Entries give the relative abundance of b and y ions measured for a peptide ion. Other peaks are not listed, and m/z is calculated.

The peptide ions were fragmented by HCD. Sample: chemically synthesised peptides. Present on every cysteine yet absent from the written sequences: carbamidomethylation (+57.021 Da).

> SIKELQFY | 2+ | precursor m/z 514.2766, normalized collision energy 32
182.081  100 <y1>
201.123  14 <b2>
329.150  42 <y2>
329.218  5 <b3>
350.205  4 <b6++>
458.261  19 <b4>
570.292  2 <y4>
571.345  20 <b5>
699.404  28 <b6>
827.430  24 <y6>
846.472  9 <b7>

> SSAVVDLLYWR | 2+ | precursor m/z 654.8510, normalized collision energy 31
175.071  5 <b2>
175.119  19 <y1>
246.108  43 <b3>
345.177  33 <b4>
361.198  10 <y2>
444.245  2 <b5>
524.262  25 <y3>
559.272  2 <b6>
637.346  26 <y4>
750.430  31 <y5>
865.457  78 <y6>
964.525  100 <y7>
1063.594  27 <y8>
1134.631  10 <y9>

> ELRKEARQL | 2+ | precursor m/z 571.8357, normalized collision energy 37
243.134  16 <b2>
260.160  5 <y2>
372.722  6 <y6++>
399.235  16 <b3>
416.262  9 <y3>
442.259  74 <b7++>
450.772  67 <y7++>
487.299  51 <y4>
506.288  47 <b8++>
507.314  100 <y8++>
527.330  11 <b4>
616.341  32 <y5>
656.373  19 <b5>
727.410  12 <b6>
744.436  64 <y6>
883.511  22 <b7>